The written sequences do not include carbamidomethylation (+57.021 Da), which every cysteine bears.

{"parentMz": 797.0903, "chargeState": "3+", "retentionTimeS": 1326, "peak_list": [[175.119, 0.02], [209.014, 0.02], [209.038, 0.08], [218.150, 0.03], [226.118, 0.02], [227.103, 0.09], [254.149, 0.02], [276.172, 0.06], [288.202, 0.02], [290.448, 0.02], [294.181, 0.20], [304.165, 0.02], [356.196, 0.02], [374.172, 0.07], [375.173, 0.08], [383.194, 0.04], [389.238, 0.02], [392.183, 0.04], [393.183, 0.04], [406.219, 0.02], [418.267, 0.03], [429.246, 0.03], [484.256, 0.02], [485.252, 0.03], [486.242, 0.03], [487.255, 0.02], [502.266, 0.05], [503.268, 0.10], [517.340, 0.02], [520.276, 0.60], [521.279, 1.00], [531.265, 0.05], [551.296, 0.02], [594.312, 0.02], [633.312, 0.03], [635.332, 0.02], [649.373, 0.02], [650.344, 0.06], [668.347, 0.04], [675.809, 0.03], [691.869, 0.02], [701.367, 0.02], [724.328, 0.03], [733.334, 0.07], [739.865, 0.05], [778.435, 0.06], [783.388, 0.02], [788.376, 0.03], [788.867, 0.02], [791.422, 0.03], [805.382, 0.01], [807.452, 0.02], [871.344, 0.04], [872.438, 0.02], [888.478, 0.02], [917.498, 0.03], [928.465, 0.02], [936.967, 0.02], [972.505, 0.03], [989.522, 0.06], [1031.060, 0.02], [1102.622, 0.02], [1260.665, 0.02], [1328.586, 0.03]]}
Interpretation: SNKVQHIQGHGTITGANEVTVAK
ID confidence: 90%
Modifications: none
Formula: C101H169N33O34
Precursor mass error: -0.8 ppm
Neutral mass: 2388.249 Da
Peak annotations: 218.150 y(2) | 418.267 y(4) | 517.340 y(5) | 888.478 y(9) | 989.522 y(10) | 1102.622 y(11) | 1260.665 y(13) | 429.246 b(4) | 807.452 b(7) | 872.438 b(17) 2+ | 936.967 b(18) 2+ | 972.505 y(10)-NH3 | 783.388 y(16)-NH3 2+ | 917.498 b(8)-H2O | 635.332 b(12)-H2O 2+ | 691.869 b(13)-H2O 2+ | 928.465 b(18)-NH3 2+ | 791.422 prec-NH3 3+

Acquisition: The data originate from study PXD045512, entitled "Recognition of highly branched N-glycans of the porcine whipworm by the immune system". organism=Trichuris suis. For digestion, trypsin was used. Run on Q Exactive.